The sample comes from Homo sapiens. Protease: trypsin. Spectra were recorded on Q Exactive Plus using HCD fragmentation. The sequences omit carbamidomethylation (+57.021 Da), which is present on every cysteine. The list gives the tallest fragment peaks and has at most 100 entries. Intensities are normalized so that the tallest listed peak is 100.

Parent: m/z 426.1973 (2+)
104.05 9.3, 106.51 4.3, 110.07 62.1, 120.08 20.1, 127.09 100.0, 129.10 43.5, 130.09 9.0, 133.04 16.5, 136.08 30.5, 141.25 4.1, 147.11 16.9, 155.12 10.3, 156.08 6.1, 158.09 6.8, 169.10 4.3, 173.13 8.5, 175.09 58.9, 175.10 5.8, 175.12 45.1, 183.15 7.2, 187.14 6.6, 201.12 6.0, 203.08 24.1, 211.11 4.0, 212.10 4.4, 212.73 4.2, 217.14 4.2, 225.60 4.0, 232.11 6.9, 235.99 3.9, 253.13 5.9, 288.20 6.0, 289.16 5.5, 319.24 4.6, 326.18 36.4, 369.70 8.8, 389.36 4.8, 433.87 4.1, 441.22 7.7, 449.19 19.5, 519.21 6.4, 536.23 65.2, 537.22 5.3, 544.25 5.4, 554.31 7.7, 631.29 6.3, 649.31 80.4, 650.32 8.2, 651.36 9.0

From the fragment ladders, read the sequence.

The precursor has m/z 426.1973 and charge 2+, which gives a neutral mass of 850.380 Da.

The y series goes from the C-terminus, and its starting value is water plus a proton (19.018):
y1 175.12: +156.10 = R
y2 289.16: +114.04 = N
y3 449.19: +160.03 = C(+57.02)
y4 536.23: +87.04 = S
y5 649.31: +113.08 = L/I
Delta mass, final y ion to intact peptide (MH+): 202.08 = a gap that fits A + M, or D + S, or T + T (order open)

Partial sequence: [202.08 Da]LSCNR. L = Leu or Ile.

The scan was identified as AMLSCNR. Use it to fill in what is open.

The gap of 202.08 is AM, calculated 202.078.
Peptide mass: 850.379 Da (calculated).

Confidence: high
Interpreted peaks: 649.31 is y5, 536.23 is y4, 175.09 is a2, 175.12 is y1, 203.08 is b2, 449.19 is y3, 133.04 is Imm-C(cam), 104.05 is Imm-M, 158.09 is y1-NH3, 631.29 is y5-H2O, 289.16 is y2